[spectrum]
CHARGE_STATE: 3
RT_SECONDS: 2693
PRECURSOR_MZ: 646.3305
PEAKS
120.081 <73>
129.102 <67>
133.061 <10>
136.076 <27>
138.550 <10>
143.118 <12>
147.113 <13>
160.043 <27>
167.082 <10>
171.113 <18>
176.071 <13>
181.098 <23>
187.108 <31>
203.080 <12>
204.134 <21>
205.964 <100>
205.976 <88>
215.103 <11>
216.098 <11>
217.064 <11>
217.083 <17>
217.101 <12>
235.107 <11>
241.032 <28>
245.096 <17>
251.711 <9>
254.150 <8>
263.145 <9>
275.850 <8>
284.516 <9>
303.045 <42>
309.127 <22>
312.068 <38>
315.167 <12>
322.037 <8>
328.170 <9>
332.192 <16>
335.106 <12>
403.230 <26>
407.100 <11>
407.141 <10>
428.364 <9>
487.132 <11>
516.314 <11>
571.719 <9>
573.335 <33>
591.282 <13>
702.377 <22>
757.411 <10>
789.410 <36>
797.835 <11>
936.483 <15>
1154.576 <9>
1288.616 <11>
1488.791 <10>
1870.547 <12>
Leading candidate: M[+15.9949]PSEIKGLEFSEGLAQGK (0.98)
Modified residues: oxidation on M1; Precursor error: +4.4 ppm; Cleavages seen: 10 of 17; Source protein: Noggin (NOG, Q13253); Taxon: Homo sapiens; Neutral mass: 1935.970 Da; Specificity: one end was not made by the enzyme; Order not shown by the fragments: M1-P2, S3-E9
What each peak is: 147.113 (y1), 204.134 (y2), 332.192 (y3), 403.230 (y4), 516.314 (y5), 573.335 (y6), 702.377 (y7), 789.410 (y8), 936.483 (y9), 245.096 (b2), 129.102 (y1-H2O), 187.108 (y2-NH3), 315.167 (y3-NH3), 181.098 (b2-CH4SO), 217.101 (a2), 120.081 (imm(F))

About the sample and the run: Sample organism: Homo sapiens. Sample details: material: organoid conditioned medium; treatment: forskolin; dose: 10 µM; time: 24 h secretion after 5 days differentiation; extract: 10 kDa filtrate, endogenous peptides. The protease used was trypsin. Fragmentation: HCD; instrument: Q Exactive HF.